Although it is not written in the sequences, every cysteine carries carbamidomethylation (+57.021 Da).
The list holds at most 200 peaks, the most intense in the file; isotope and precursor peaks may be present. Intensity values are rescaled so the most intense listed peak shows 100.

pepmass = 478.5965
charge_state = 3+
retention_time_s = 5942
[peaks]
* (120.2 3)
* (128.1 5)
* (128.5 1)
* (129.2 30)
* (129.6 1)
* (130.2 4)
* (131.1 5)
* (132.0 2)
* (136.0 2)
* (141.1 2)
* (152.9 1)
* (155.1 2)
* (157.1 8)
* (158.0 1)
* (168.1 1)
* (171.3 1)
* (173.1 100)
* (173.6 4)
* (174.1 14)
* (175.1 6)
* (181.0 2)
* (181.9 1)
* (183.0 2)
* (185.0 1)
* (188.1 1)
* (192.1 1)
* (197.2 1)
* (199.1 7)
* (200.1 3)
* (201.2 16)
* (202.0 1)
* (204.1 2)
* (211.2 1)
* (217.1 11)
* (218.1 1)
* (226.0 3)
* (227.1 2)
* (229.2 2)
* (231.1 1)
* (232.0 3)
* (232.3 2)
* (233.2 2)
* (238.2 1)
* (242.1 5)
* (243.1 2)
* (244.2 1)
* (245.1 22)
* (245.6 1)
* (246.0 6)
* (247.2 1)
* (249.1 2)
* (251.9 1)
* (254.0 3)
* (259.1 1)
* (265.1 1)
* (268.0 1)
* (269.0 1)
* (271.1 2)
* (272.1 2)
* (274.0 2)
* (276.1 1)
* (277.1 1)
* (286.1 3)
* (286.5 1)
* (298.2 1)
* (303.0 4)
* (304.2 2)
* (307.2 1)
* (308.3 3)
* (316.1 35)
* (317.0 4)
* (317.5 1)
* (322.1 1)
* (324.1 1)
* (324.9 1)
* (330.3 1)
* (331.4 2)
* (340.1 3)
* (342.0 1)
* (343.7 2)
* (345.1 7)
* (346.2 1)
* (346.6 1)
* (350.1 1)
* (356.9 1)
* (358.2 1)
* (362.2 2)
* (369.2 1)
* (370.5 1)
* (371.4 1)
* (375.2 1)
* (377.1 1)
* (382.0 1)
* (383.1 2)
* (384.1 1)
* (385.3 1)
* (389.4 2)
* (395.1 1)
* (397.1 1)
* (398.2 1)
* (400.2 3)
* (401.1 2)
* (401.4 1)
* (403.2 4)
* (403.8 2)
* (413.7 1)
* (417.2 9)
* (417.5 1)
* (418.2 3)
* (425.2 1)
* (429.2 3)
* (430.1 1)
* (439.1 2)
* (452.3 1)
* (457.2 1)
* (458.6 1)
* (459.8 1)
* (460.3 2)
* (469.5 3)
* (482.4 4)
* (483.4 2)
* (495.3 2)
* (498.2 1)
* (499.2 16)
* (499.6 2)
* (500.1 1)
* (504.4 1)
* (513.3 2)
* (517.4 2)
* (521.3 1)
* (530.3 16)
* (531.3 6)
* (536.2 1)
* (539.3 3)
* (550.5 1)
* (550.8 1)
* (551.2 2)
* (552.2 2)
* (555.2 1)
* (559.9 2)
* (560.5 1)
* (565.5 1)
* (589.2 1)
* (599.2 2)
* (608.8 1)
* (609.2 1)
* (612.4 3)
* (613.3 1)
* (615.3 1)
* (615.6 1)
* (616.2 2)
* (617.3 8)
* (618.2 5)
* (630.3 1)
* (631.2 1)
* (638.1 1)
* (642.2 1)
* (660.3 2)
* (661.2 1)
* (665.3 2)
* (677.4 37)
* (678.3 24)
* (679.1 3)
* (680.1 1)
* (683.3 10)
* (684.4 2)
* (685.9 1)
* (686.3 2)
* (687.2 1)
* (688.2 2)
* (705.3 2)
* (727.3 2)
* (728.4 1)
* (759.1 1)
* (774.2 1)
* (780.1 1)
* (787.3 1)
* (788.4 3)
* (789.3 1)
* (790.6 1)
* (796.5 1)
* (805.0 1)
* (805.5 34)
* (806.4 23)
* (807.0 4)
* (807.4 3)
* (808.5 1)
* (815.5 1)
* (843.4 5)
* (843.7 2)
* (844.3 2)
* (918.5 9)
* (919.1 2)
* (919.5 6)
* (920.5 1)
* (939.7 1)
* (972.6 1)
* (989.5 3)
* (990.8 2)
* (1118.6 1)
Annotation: Imm-F = 120.2; y1-H2O+ = 157.1; a2+ = 173.1; b2+ = 201.2; b3+ = 316.1; y3-NH3+ = 400.2; y6++ = 403.2; y3+ = 417.2; y8++ = 495.3; b5-NH3+ = 499.2; y4+ = 530.3; y4+ 13C = 531.3; y10++ = 617.3; y5+ = 677.4; y6+ = 805.5; y6+ 13C = 806.4; y7+ = 918.5; y8+ = 989.5
Rank 1: SLDEAIKFINQR
Est. probability: 0.99
Calculated monoisotopic mass: 1432.7674 Da
Precursor mass error: +0.2 ppm
Backbone bonds with an ion: 8 of 11
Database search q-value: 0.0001
Species: Mus musculus
Order not fixed by the main ion series: S1-L2, N10-R12

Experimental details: The sample was obtained from Mus musculus. Proteolysis was carried out with trypsin. Low-resolution MS/MS; allow 0.5 m/z on fragment masses.